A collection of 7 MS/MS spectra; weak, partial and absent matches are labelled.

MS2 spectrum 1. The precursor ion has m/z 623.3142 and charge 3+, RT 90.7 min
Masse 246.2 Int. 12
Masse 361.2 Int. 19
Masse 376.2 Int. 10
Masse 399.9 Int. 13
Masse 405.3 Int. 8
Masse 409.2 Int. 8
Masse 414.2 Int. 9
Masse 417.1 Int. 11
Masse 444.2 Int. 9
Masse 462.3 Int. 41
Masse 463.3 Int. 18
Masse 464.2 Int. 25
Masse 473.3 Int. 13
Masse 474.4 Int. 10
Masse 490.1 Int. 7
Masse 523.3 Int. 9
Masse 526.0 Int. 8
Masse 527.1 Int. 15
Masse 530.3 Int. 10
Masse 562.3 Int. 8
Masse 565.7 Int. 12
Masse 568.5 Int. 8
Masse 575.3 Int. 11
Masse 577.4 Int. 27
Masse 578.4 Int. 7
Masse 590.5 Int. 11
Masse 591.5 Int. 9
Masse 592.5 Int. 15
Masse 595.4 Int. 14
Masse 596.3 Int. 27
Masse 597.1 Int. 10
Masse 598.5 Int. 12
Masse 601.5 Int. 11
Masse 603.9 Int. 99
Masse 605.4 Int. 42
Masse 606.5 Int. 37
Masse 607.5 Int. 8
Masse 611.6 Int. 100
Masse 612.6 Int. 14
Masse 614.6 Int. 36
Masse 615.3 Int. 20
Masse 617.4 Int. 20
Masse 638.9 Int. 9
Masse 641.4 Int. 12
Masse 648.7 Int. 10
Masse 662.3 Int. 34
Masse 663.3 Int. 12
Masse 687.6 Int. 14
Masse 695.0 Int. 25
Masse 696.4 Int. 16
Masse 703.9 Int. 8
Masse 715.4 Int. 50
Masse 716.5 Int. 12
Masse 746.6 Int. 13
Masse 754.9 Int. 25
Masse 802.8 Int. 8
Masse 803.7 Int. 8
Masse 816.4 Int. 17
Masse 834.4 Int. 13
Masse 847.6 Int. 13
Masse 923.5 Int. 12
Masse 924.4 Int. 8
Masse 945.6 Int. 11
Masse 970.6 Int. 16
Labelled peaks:
603.9,b9 2+
715.4,b5
462.3,y4 or y8 2+
662.3,y6
577.4,y10 2+
695.0,b11-H2O 2+
617.4,parent-H2O 3+
361.2,y3
816.4,b6
473.3,b7 2+
847.6,b14 2+
716.5,b5 13C
246.2,y2
663.3,y6 13C
923.5,y8
945.6,b7
575.3,y5
530.3,b8 2+
444.2,y4-H2O
405.3,y7 2+
703.9,b11 2+
409.2,b6 2+
924.4,y8 13C
Possible peptides: {"[+229.1629]-IN[+0.9840]GTVTENM[+15.9949]SLTDAR": "strong"}
Matched intensity: 41%
Source protein: Tight junction protein 2 (TJP2, Q9UDY2)
Measured neutral mass: 1866.921 Da
Stretches of unproven order: I1-V5

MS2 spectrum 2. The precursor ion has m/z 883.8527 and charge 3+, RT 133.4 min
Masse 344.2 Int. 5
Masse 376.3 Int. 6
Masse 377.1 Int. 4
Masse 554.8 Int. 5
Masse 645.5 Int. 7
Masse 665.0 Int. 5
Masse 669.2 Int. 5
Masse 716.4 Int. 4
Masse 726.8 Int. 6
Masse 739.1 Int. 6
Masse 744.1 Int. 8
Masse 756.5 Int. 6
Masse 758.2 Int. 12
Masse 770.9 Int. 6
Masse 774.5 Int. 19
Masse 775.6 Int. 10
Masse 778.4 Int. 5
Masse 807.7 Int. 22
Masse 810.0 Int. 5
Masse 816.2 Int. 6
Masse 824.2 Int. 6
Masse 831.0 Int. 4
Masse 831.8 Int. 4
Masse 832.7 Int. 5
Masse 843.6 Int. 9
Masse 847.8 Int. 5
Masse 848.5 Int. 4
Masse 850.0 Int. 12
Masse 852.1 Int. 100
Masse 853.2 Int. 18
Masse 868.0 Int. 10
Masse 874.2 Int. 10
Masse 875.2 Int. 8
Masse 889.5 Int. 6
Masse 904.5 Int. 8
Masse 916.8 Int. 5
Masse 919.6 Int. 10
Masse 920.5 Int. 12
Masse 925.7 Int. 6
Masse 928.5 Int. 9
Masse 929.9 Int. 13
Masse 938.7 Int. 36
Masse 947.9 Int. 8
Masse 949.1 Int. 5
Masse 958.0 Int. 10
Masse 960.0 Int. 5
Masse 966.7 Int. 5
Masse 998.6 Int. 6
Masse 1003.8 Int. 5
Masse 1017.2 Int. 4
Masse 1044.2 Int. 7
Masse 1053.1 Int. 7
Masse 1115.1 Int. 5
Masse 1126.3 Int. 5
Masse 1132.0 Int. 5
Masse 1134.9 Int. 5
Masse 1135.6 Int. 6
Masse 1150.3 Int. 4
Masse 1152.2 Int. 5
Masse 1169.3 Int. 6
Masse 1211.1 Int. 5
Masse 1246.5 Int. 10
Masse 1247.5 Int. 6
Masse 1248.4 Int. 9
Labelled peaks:
938.7,b13 2+
807.7,b11 2+
774.5,y5
929.9,b13-H2O 2+ or b13-NH3 2+
758.2,b10 2+
775.6,y5 13C
645.5,y4
376.3,y1
889.5,y6
1135.6,y8
344.2,b1
Possible peptides: {"[+229.1629]-NVLSLTNK[+229.1629]GEVFN[+0.9840]ELVGK[+229.1629]": "very strong"}
Matched intensity: 24%
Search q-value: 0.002
Source protein: Integrin beta-1 (ITGB1, P05556)
Measured neutral mass: 2648.536 Da
Stretches of unproven order: V2-E10, L15-G17

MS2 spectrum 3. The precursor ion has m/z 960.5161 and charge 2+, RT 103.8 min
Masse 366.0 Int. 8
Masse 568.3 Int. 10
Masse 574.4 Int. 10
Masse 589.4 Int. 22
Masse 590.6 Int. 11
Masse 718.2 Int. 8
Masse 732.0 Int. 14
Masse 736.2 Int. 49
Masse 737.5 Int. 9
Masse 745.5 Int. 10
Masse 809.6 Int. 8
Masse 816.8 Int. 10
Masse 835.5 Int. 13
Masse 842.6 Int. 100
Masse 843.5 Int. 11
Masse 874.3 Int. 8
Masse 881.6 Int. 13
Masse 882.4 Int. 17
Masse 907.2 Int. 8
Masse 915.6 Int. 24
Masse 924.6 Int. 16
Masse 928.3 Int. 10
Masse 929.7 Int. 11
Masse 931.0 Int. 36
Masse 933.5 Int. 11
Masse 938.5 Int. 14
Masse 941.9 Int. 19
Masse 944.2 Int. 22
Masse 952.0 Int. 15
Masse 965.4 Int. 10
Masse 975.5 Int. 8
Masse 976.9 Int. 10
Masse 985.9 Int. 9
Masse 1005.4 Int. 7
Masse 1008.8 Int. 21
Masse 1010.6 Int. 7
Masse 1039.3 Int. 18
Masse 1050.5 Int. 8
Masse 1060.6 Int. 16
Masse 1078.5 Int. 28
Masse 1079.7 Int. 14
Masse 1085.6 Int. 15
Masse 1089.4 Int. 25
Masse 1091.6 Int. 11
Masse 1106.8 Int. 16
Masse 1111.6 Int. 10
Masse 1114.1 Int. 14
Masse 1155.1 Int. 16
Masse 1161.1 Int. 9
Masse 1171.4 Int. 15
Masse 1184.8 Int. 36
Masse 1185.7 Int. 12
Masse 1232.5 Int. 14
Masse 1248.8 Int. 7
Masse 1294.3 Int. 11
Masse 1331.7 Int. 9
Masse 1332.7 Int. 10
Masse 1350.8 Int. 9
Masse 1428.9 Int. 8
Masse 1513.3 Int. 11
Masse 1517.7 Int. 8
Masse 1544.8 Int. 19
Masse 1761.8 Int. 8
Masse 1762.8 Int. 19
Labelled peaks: no ion series assigned
Possible peptides: no reliable match
Measured neutral mass: 1919.018 Da

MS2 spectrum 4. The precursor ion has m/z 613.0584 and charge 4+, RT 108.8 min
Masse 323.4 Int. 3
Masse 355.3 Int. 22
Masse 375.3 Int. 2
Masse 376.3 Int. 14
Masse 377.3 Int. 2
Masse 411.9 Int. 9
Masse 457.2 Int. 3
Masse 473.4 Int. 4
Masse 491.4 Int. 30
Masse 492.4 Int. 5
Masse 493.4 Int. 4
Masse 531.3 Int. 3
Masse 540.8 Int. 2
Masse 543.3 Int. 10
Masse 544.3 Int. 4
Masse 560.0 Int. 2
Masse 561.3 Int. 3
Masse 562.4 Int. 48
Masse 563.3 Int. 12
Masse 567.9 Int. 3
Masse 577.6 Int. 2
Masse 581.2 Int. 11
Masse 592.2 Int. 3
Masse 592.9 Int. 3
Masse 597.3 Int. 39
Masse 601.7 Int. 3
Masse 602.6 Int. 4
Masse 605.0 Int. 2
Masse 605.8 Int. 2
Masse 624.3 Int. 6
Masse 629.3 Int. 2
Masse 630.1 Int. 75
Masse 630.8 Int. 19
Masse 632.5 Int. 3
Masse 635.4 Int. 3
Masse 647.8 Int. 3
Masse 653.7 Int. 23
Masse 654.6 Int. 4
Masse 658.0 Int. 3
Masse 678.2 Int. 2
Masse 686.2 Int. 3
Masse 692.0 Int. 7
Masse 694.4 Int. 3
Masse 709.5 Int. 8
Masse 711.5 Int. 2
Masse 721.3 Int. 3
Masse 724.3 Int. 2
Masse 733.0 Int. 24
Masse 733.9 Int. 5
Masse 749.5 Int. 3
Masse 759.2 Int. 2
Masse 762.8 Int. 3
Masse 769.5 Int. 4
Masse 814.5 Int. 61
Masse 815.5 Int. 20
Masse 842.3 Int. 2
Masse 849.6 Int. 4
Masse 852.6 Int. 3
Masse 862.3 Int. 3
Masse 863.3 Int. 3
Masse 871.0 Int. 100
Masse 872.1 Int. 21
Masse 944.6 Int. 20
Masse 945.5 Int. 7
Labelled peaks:
871.0,b12 2+
814.5,b11 2+
562.4,y3
491.4,y2
733.0,b10 2+
355.3,y4 2+
944.6,b13 2+
376.3,y1
563.3,y3 13C
411.9,y5 2+
709.5,y4
492.4,y2 13C
769.5,y11 2+
635.4,b3
749.5,b4
377.3,y1 13C
Possible peptides: {"[+229.1629]-LEYNYN[+0.9840]SHNVYIM[+15.9949]ADK[+229.1629]": "weak", "[+229.1629]-LEYNYNSHN[+0.9840]VYIM[+15.9949]ADK[+229.1629]": "weak", "[+229.1629]-LEYN[+0.9840]YNSHNVYIM[+15.9949]ADK[+229.1629]": "very weak"}
The site of the modification is ambiguous.
Source protein: Green fluorescent protein (GFP, P42212)
Measured neutral mass: 2448.204 Da

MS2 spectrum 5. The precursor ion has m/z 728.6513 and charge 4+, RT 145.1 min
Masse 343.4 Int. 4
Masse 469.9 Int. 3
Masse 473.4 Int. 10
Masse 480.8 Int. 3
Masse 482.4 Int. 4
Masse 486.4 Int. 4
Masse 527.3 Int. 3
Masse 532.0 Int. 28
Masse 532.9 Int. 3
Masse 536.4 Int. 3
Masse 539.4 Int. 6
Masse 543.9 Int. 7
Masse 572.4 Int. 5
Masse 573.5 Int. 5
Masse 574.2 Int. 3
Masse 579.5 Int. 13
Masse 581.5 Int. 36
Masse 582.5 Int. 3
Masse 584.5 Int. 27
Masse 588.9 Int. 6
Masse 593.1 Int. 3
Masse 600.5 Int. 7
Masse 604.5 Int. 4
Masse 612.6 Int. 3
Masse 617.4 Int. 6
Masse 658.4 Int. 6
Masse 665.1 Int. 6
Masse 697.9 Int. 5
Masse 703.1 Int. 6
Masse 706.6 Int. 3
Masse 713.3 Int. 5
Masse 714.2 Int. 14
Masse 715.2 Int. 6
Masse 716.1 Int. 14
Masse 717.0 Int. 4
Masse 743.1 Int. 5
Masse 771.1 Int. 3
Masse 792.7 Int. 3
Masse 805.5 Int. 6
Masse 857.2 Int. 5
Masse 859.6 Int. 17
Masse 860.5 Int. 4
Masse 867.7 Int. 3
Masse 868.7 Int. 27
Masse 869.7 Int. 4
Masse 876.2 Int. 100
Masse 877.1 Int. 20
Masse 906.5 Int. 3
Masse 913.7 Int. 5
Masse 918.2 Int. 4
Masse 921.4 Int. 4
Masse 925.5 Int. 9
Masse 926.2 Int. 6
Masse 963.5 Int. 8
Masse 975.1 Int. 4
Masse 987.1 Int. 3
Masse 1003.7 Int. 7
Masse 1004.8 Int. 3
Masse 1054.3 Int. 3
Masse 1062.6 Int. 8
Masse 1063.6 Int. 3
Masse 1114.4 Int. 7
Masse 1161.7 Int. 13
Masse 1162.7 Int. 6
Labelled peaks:
876.2,y14 2+
581.5,b9 2+
532.0,b8 2+
584.5,y14 3+
714.2,y11 2+
1161.7,b9
925.5,y15 2+
1062.6,b8
963.5,b7
1003.7,y17 2+
1162.7,b9 13C
658.4,b4
805.5,b5
975.1,y16 2+
1054.3,y18 2+
1063.6,b8 13C
527.3,b3-H2O
771.1,y12 2+
906.5,b6
Possible peptides: {"[+229.1629]-GEELFTGVVPILVELDGDVNGH[+15.9949]K[+229.1629]": "moderate"}
Measured neutral mass: 2910.576 Da

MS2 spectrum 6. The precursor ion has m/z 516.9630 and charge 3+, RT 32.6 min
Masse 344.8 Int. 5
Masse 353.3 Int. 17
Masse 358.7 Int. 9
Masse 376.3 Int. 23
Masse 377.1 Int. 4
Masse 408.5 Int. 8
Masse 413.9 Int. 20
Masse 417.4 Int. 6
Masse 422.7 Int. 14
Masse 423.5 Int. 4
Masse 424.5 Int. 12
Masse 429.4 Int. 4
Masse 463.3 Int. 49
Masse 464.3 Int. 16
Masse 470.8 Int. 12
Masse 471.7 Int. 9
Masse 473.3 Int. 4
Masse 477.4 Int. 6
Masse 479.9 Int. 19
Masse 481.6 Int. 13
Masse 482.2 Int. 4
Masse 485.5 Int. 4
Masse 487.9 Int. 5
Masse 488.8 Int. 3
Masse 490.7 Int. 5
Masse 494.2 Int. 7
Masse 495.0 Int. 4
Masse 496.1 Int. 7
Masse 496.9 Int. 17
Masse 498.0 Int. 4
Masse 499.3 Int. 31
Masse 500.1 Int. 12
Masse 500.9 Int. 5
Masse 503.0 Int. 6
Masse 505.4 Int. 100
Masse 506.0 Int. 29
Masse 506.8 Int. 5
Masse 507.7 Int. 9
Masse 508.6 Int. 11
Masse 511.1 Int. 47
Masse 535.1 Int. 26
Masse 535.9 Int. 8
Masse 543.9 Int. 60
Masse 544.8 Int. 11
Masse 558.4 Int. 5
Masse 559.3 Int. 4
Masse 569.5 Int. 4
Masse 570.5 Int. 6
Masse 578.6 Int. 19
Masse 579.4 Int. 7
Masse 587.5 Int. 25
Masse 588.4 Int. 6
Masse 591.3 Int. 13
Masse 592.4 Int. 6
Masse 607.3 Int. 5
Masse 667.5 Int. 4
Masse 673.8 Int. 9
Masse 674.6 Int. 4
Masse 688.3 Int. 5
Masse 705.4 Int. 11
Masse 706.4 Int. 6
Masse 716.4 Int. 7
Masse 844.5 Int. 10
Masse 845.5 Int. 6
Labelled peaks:
543.9,b8 2+
463.3,y2
511.1,parent-H2O 3+
587.5,b9 2+ or y9-H2O 2+
376.3,y1
413.9,b6-H2O 2+
479.9,b7 2+
353.3,y4 2+
464.3,y2 13C
422.7,b6 2+
591.3,y3
470.8,b7-H2O 2+
705.4,y4
844.5,b6
358.7,b5 2+
716.4,b5
845.5,b6 13C
706.4,y4 13C
417.4,y5 2+
592.4,y3 13C
558.4,b3
377.1,y1 13C
429.4,b2
Possible peptides: {"K[+229.1629]AEGTQNQSK[+229.1629]": "moderate", "[+229.1629]-KAEGTQNQSK[+229.1629]": "very weak"}
The site of the modification is ambiguous.
Source protein: Ribosome-binding protein 1 (RRBP1, Q9P2E9)
Measured neutral mass: 1547.867 Da

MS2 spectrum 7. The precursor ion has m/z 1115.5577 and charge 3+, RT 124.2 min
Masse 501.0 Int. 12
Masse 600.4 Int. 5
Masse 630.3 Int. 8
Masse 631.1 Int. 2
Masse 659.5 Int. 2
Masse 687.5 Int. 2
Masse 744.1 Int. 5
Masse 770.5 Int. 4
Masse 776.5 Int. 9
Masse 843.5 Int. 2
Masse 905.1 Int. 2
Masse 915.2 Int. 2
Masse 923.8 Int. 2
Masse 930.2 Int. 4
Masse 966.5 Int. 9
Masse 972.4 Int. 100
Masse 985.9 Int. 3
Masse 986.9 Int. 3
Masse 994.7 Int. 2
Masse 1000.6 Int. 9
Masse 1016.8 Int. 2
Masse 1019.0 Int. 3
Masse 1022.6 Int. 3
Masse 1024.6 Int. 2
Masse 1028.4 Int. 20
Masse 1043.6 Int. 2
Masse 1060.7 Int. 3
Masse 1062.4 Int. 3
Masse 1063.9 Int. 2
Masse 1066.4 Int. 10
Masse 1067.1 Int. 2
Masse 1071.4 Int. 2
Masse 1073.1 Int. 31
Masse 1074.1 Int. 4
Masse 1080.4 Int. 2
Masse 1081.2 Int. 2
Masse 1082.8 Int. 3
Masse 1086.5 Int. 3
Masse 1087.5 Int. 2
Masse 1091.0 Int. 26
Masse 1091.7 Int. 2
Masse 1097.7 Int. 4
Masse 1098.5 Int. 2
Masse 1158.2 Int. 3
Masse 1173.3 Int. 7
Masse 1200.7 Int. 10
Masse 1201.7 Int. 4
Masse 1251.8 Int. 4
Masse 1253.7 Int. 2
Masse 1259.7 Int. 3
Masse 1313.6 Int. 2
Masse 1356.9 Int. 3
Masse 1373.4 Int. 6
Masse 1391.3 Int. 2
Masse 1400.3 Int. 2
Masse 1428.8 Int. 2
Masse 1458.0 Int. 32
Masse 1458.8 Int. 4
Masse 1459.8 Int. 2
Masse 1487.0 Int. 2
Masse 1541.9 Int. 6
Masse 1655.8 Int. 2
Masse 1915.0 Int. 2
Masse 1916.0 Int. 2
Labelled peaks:
972.4,b25 3+
1458.0,b25 2+
1073.1,b20 2+
1028.4,b27 3+
501.0,b7 2+
1200.7,y9
1000.6,b7
630.3,b10 2+
1173.3,y22 2+
1373.4,y25 2+
1541.9,b27 2+
744.1,b12 2+
600.4,b4
1251.8,b21 2+
1201.7,y9 13C
930.2,y17 2+
1259.7,b10
1356.9,b23 2+
1060.7,b28 3+
915.2,b16 2+
843.5,y8
Possible peptides: {"[+229.1629]-VVGDREN[+0.9840]GSDNLPSSAGSGDK[+229.1629]PLSDPAPF": "strong"}
Matched intensity: 66%
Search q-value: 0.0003
Source protein: Tumor protein D54 (TPD52L2, O43399)
Measured neutral mass: 3343.651 Da
Stretches of unproven order: V1-D4, R5-N7, G8-D10, N11-L12, P13-A16, G17-D20, P22-L23, S24-D25, P26-A27

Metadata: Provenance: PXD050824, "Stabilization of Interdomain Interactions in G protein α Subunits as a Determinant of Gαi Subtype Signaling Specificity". Source species: Homo sapiens. Proteolysis was carried out with trypsin. MS/MS on Orbitrap Fusion, fragmentation by CID. Fragments were measured at unit resolution, so match them within 0.5 m/z.